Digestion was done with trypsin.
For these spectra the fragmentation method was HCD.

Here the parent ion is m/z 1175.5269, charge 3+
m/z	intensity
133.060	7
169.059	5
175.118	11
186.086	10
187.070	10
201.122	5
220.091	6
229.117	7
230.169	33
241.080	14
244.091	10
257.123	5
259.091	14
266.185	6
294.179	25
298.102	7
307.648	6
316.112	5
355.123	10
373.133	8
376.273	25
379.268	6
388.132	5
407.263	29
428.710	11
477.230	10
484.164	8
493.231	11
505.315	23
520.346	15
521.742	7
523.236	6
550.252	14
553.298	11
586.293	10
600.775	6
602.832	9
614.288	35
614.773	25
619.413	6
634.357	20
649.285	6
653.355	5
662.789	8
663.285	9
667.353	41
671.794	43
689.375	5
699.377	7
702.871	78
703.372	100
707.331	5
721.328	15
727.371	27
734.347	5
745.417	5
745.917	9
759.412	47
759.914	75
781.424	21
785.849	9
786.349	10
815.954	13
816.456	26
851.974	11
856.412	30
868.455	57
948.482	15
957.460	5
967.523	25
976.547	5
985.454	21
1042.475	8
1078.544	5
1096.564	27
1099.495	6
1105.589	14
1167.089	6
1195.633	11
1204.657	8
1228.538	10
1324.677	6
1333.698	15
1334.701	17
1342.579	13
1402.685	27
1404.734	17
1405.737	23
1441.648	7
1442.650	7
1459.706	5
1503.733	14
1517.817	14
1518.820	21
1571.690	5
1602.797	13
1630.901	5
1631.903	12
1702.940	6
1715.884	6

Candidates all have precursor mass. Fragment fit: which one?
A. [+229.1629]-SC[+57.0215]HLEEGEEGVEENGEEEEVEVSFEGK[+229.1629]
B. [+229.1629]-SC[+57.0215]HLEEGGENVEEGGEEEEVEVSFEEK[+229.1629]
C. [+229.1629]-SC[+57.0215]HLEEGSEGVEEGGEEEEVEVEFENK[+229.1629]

B
Totals of matched b and y ions: 11 for A, 28 for B and 11 for C.

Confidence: 99%
Assigned peaks: 230.169 cleaved tag, 244.091 internal EGG, 298.102 internal EEG-H2O, 307.648 b3^2+, 316.112 internal EEG, 373.133 internal EEGG, 376.273 y1, 388.132 internal EEE, 428.710 b5^2+, 477.230 b2, 493.231 b6^2+, 505.315 y2, 521.742 b7^2+, 550.252 b8^2+, 586.293 a3, 614.288 b3, 614.773 b9^2+, 634.357 y3, 662.789 b10-H2O^2+, 663.285 b10-NH3^2+, 671.794 b10^2+, 699.377 a4, 721.328 b11^2+, 727.371 b4, 781.424 y4, 785.849 b12^2+, 786.349 b12^2+ isotope, 856.412 b5, 868.455 y5, 957.460 a6, 967.523 y6, 985.454 b6, 1042.475 b7, 1096.564 y7, 1099.495 b8, 1195.633 y8, 1228.538 b9, 1324.677 y9, 1342.579 b10, 1441.648 b11, 1442.650 b11 isotope